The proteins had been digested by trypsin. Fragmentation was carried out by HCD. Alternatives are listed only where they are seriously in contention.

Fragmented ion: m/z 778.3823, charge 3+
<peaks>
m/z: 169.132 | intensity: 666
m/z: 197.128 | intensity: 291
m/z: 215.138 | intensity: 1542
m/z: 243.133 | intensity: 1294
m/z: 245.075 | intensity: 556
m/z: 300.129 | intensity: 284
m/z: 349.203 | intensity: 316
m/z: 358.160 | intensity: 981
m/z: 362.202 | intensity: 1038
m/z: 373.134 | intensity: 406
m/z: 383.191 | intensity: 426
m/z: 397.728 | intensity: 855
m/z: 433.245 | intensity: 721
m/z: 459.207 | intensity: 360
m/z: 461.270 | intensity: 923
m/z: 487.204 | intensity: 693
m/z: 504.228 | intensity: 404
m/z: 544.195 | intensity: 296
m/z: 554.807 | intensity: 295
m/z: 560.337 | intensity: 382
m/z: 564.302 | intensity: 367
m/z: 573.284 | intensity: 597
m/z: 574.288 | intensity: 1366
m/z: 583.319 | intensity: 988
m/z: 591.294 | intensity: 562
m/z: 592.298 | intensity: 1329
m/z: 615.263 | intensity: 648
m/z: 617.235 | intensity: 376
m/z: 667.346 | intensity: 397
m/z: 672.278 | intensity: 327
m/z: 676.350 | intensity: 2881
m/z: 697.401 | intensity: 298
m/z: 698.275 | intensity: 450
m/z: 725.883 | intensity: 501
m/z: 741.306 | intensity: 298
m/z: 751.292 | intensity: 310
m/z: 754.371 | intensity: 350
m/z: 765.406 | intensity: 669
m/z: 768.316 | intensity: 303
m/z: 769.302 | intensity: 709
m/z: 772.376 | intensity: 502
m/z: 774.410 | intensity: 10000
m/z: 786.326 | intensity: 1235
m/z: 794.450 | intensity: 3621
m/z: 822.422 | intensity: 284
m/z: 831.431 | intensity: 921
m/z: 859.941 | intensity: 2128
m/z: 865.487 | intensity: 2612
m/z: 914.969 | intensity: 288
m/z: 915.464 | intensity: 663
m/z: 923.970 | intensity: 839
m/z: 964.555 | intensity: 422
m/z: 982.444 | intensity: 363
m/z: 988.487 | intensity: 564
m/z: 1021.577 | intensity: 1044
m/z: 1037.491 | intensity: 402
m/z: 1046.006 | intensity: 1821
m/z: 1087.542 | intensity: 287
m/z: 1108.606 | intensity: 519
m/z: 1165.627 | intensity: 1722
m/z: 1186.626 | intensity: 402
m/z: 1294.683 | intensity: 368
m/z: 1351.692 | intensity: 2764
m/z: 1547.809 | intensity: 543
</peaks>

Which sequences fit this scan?
LEDEQGNPVGEGSGVAPHVVGGTK (confidence 0.99)

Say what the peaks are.
774.410  y17 2+
794.450  y8
676.350  y15 2+
1351.692  y15
865.487  y9
859.941  y19 2+
1046.006  y22 2+
1165.627  y13
215.138  a2
243.133  b2
786.326  b7
1021.577  y11
362.202  y4
583.319  y13 2+
358.160  b3
461.270  y5
831.431  y18 2+
397.728  y8 2+
923.970  y20 2+
433.245  y9 2+
769.302  b7-NH3
487.204  b4
765.406  y17-H2O 2+
169.132  internal PV-CO
915.464  y20-NH3 2+
615.263  b5
988.487  y21 2+
245.075  internal ED
1547.809  y17
1108.606  y12
772.376  precursor-H2O 3+
725.883  y16 2+
383.191  internal PVGE
964.555  y10
373.134  internal DEQ
1037.491  y22-NH3 2+
667.346  y15-H2O 2+
560.337  y6
982.444  b9
459.207  a4
672.278  b6
349.203  y7 2+
768.316  b7-H2O
697.401  y7
554.807  y12 2+
197.128  internal PV
914.969  y20-H2O 2+
300.129  internal QGN
822.422  y18-H2O 2+

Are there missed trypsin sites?
No, none.